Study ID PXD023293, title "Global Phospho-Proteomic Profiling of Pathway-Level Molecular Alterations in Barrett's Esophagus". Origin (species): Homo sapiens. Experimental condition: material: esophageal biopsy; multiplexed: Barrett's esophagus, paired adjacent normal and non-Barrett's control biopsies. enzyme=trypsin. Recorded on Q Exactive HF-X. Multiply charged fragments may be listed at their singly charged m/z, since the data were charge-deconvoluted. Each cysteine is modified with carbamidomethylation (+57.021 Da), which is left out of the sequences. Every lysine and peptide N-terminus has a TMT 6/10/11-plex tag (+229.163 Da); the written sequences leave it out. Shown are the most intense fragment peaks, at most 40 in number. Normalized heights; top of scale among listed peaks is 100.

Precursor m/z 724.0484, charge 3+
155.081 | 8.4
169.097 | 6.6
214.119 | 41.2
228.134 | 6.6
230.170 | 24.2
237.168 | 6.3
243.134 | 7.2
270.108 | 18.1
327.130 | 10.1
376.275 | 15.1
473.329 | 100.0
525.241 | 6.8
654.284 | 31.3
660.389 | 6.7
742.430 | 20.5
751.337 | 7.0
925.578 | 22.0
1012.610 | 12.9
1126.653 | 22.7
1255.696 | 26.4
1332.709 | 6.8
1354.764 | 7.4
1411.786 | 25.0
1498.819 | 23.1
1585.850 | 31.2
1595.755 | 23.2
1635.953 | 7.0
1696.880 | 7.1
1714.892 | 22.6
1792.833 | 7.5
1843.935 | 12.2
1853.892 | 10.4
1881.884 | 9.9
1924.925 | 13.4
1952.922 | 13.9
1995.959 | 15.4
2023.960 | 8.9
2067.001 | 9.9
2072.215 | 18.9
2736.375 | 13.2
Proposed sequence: GGLLTSEEDSGFSTSPK
Reliability: about even
Precursor neutral mass: 2169.123 Da
Marked peaks:
155.081 | 8.4 = ?
169.097 | 6.6 = ?
214.119 | 41.2 = ?
228.134 | 6.6 = ?
230.170 | 24.2 = whole tag
237.168 | 6.3 = y2++
243.134 | 7.2 = ?
270.108 | 18.1 = ?
327.130 | 10.1 = ?
376.275 | 15.1 = y1
473.329 | 100.0 = y2
525.241 | 6.8 = ?
654.284 | 31.3 = ?
660.389 | 6.7 = ?
742.430 | 20.5 = ?
751.337 | 7.0 = ?
925.578 | 22.0 = ?
1012.610 | 12.9 = ?
1126.653 | 22.7 = ?
1255.696 | 26.4 = ?
1332.709 | 6.8 = ?
1354.764 | 7.4 = ?
1411.786 | 25.0 = ?
1498.819 | 23.1 = ?
1585.850 | 31.2 = ?
1595.755 | 23.2 = ?
1635.953 | 7.0 = ?
1696.880 | 7.1 = ?
1714.892 | 22.6 = ?
1792.833 | 7.5 = ?
1843.935 | 12.2 = ?
1853.892 | 10.4 = ?
1881.884 | 9.9 = ?
1924.925 | 13.4 = ?
1952.922 | 13.9 = ?
1995.959 | 15.4 = ?
2023.960 | 8.9 = ?
2067.001 | 9.9 = ?
2072.215 | 18.9 = ?
2736.375 | 13.2 = ?